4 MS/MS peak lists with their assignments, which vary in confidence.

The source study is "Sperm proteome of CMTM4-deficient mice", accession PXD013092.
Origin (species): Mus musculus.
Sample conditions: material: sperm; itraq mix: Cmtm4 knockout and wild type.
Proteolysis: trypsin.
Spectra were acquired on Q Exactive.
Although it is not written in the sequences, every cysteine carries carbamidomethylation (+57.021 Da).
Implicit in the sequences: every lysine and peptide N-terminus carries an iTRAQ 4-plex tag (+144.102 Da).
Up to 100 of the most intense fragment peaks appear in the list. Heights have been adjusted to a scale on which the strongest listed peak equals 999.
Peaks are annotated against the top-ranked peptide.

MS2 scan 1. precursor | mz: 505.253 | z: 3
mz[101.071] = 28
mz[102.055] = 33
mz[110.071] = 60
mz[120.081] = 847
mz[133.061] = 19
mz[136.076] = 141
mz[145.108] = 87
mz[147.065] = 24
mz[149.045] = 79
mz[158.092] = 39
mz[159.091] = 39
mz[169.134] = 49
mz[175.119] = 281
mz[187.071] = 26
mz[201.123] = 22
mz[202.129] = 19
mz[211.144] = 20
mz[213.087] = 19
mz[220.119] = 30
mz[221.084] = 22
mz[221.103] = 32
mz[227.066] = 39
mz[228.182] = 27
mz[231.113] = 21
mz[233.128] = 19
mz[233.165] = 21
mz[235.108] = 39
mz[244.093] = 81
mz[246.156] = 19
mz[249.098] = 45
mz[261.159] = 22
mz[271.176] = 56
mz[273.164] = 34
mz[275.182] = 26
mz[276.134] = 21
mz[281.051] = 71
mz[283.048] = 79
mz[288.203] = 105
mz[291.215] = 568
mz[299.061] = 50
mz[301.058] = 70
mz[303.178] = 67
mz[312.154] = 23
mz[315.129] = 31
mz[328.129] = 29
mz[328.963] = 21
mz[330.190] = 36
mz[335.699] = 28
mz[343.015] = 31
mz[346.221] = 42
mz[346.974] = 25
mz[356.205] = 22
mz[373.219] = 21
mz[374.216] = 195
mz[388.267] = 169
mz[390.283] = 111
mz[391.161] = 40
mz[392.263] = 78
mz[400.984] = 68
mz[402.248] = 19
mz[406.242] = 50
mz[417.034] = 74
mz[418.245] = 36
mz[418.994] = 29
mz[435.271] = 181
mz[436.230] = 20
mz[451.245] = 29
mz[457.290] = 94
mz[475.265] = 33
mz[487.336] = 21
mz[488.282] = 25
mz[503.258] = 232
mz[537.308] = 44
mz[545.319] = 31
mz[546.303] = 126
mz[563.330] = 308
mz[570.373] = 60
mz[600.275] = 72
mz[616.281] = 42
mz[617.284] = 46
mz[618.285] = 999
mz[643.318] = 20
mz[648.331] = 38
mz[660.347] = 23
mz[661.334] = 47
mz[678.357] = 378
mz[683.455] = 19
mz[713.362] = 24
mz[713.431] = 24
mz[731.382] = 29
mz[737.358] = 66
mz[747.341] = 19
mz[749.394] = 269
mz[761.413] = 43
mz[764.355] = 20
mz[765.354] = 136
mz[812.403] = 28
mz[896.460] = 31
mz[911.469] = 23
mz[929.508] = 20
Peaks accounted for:
| m/z | ion |
|---|---|
| 175.119 | y1 |
| 288.203 | y2 |
| 435.271 | y3 |
| 563.330 | y4 |
| 678.357 | y5 |
| 749.394 | y6 |
| 896.460 | y7 |
| 202.129 | b1 |
| 303.178 | b2 |
| 374.216 | b3 |
| 503.258 | b4 |
| 618.285 | b5 |
| 765.354 | b6 |
| 158.092 | y1-NH3 |
| 271.176 | y2-NH3 |
| 418.245 | y3-NH3 |
| 545.319 | y4-H2O |
| 546.303 | y4-NH3 |
| 660.347 | y5-H2O |
| 661.334 | y5-NH3 |
| 731.382 | y6-H2O |
| 356.205 | b3-H2O |
| 600.275 | b5-H2O |
| 747.341 | b6-H2O |
| 275.182 | a2 |
| 346.221 | a3 |
| 475.265 | a4 |
| 737.358 | a6 |
| 187.071 | AD internal |
| 233.165 | FL-CO internal |
| 244.093 | DQ internal |
| 261.159 | FL internal |
| 276.134 | QF internal |
| 315.129 | ADQ internal |
| 391.161 | DQF internal |
| 101.071 | imm Q |
| 102.055 | imm E |
| 120.081 | imm F |
| 145.108 | cleaved tag |
Candidates:
- GTAEDFADQFLR - almost certain, 99%

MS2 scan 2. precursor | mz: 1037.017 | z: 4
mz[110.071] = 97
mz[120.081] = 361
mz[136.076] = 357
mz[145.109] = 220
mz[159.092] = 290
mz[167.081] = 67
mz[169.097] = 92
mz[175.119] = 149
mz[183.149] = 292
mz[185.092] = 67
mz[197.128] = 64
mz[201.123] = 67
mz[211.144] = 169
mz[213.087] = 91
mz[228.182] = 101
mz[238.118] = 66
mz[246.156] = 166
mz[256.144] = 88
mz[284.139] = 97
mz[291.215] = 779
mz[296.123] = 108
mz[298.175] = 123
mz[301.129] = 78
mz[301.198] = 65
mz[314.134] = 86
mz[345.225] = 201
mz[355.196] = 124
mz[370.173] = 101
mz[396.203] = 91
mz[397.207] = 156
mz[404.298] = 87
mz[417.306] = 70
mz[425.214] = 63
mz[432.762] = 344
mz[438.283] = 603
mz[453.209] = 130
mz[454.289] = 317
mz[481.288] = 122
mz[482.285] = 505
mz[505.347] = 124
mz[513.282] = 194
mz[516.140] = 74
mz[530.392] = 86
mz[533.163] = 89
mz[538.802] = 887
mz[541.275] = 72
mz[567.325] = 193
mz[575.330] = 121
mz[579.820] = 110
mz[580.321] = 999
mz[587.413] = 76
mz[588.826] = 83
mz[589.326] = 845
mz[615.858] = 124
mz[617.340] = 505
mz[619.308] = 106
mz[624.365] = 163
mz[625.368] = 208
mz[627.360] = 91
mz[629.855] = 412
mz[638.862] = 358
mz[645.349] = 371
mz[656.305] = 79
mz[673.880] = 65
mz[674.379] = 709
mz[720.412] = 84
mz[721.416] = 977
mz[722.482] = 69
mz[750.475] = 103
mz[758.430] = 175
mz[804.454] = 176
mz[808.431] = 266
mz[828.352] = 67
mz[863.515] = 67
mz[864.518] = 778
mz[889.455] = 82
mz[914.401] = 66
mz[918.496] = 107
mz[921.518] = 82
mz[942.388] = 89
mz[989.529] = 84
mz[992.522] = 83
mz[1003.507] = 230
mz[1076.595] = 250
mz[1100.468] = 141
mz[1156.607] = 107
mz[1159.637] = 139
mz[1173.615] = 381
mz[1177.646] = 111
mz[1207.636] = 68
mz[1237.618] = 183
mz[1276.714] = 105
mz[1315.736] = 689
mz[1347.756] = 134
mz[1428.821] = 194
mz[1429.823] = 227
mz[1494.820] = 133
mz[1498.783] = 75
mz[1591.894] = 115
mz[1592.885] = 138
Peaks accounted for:
| m/z | ion |
|---|---|
| 291.215 | y1 |
| 438.283 | y2 |
| 624.365 | y3 |
| 721.416 | y4 |
| 1237.618 | y9 |
| 619.308 | y9^2 |
| 417.306 | b1 |
| 530.392 | b2 |
| 587.413 | b3 |
| 750.475 | b4 |
| 864.518 | b5 |
| 432.762 | b5^2 |
| 481.288 | b6^2 |
| 1076.595 | b7 |
| 538.802 | b7^2 |
| 1177.646 | b8 |
| 589.326 | b8^2 |
| 1276.714 | b9 |
| 638.862 | b9^2 |
| 1347.756 | b10 |
| 674.379 | b10^2 |
| 1494.820 | b11 |
| 804.454 | y5-CH4SO |
| 918.496 | y6-CH4SO |
| 989.529 | y7-CH4SO |
| 1173.615 | y9-CH4SO |
| 1159.637 | b8-H2O |
| 580.321 | b8-H2O^2 |
| 629.855 | b9-H2O^2 |
| 722.482 | a4 |
| 167.081 | PS-H2O internal |
| 183.149 | PI-CO internal |
| 185.092 | PS internal |
| 197.128 | VP internal |
| 201.123 | TV internal |
| 211.144 | PI internal |
| 213.087 | PD internal |
| 256.144 | PW-CO internal |
| 284.139 | PW internal |
| 296.123 | PDT-H2O internal |
| 298.175 | PIS internal |
| 314.134 | PDT internal |
| 355.196 | PISG internal |
| 370.173 | PSAN internal |
| 541.275 | PISGW internal |
| 656.305 | PISGWN[Deamidated] internal |
| 120.081 | imm F |
| 136.076 | imm Y |
| 159.092 | imm W |
| 145.109 | cleaved tag |
Candidates:
- KIGYNPDTVAFVPISGWN[Deamidated]GDNMLEPSANM[Oxidation]PWFK - more likely than not, 70%
- KIGYNPDTVAFVPISGWNGDN[Deamidated]MLEPSANM[Oxidation]PWFK - less likely, 15%

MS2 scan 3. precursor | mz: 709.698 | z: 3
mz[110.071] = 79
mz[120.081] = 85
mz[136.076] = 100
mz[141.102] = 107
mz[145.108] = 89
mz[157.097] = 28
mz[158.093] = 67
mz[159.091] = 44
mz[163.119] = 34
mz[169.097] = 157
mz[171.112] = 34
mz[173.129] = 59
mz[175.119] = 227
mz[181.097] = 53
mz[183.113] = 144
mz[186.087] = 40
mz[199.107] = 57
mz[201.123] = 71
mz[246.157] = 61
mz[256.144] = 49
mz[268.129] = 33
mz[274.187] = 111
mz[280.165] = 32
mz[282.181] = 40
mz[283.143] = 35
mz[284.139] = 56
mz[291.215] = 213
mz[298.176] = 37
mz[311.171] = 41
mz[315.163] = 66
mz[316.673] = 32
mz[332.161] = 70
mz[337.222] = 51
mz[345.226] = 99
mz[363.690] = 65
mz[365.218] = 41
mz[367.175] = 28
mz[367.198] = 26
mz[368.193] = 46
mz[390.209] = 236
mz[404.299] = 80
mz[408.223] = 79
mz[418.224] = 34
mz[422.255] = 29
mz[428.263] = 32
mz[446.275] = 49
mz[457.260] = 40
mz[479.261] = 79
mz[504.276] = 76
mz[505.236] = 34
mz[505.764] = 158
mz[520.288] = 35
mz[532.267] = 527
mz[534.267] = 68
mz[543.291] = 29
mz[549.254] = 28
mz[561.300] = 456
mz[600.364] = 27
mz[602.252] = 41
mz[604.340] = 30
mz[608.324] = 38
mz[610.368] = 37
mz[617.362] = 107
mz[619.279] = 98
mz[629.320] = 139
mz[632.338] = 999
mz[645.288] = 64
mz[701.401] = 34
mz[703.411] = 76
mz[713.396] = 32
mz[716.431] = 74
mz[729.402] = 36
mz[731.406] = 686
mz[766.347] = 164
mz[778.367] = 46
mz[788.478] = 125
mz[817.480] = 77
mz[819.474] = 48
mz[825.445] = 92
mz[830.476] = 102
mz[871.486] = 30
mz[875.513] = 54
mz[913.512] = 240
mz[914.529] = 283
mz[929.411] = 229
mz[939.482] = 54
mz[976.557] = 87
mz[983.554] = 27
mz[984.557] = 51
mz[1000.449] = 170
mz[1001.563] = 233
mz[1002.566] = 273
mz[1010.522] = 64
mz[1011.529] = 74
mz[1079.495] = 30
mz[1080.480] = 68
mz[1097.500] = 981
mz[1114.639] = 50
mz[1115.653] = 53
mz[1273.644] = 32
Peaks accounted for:
| m/z | ion |
|---|---|
| 175.119 | y1 |
| 390.209 | y3 |
| 505.236 | y4 |
| 619.279 | y5 |
| 766.347 | y6 |
| 929.411 | y7 |
| 1000.449 | y8 |
| 1097.500 | y9 |
| 549.254 | y9^2 |
| 246.157 | b1 |
| 345.226 | b2 |
| 446.275 | b3 |
| 561.300 | b4 |
| 632.338 | b5 |
| 731.406 | b6 |
| 830.476 | b7 |
| 158.093 | y1-NH3 |
| 602.252 | y5-NH3 |
| 1079.495 | y9-H2O |
| 1080.480 | y9-NH3 |
| 428.263 | b3-H2O |
| 543.291 | b4-H2O |
| 713.396 | b6-H2O |
| 913.512 | b8-H2O |
| 604.340 | a5 |
| 703.411 | a6 |
| 141.102 | PA-CO internal |
| 169.097 | PA internal |
| 171.112 | AV internal |
| 173.129 | VT-CO internal |
| 183.113 | VT-H2O internal |
| 201.123 | VT internal |
| 280.165 | TVP-H2O internal |
| 298.176 | TVP internal |
| 332.161 | PAY internal |
| 120.081 | imm F |
| 136.076 | imm Y |
| 145.108 | cleaved tag |
Candidates:
- TVTN[Deamidated]AVVTVPAYFNDSQR - almost certain, 99%

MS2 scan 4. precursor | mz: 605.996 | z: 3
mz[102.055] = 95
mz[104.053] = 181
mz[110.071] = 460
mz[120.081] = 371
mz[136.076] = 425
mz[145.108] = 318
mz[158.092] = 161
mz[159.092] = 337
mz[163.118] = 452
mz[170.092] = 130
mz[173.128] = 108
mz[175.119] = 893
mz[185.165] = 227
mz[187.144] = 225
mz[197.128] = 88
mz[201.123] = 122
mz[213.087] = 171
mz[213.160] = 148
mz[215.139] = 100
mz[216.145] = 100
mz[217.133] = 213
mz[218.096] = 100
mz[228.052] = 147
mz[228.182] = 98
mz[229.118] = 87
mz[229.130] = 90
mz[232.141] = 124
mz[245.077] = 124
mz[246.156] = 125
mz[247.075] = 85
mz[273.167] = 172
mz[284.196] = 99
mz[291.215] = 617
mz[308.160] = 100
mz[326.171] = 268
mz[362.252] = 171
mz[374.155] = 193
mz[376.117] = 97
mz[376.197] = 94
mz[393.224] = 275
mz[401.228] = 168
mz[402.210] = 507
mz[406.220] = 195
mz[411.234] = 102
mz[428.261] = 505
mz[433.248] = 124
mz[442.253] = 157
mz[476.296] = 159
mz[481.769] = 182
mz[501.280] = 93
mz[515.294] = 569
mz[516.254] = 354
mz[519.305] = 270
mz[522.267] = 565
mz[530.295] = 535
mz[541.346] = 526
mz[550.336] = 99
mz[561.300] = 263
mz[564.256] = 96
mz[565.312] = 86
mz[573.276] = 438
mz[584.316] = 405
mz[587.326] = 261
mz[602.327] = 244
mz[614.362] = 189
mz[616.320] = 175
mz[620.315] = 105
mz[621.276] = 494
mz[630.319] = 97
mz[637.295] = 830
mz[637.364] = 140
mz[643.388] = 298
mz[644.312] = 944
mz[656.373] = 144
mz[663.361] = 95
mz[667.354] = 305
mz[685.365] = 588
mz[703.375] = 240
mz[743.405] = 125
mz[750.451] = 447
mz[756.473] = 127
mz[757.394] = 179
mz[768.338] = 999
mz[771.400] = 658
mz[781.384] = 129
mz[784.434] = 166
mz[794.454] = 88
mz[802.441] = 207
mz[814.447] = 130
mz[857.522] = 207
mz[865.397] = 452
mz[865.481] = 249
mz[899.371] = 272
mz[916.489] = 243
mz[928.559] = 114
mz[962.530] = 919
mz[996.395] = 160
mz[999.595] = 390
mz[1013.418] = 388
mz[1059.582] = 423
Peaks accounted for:
| m/z | ion |
|---|---|
| 175.119 | y1 |
| 550.336 | y4 |
| 637.364 | y5 |
| 750.451 | y6 |
| 865.481 | y7 |
| 433.248 | y7^2 |
| 962.530 | y8 |
| 481.769 | y8^2 |
| 1059.582 | y9 |
| 530.295 | y9^2 |
| 216.145 | b1 |
| 401.228 | b3 |
| 516.254 | b4 |
| 573.276 | b5 |
| 644.312 | b6 |
| 757.394 | b7 |
| 158.092 | y1-NH3 |
| 616.320 | a6 |
| 326.171 | PDL internal |
| 136.076 | imm Y |
| 145.108 | cleaved tag |
Candidates:
- AANN[Deamidated]GALPPDLSYIVR - more likely than not, 70%
- AAN[Deamidated]NGALPPDLSYIVR - less likely, 30%
These differ only in where the modification sits.